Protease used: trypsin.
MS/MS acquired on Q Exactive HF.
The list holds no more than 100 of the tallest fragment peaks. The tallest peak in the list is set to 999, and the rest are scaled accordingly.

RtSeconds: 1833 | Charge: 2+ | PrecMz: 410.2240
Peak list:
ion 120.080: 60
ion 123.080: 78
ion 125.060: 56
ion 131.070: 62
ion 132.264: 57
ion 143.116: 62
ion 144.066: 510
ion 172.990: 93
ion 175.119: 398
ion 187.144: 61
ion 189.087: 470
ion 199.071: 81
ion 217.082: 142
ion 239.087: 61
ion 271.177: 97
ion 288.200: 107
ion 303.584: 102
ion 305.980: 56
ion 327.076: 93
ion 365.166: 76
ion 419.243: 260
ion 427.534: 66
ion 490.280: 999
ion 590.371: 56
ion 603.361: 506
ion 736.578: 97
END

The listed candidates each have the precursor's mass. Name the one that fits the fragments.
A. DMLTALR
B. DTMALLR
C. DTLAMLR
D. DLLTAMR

C fits best.

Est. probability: 99%
Ion assignments: 175.119 y1+, 189.087 a2+, 199.071 b2-H2O+, 217.082 b2+, 271.177 y2-NH3+, 288.200 y2+, 419.243 y3+, 490.280 y4+, 603.361 y5+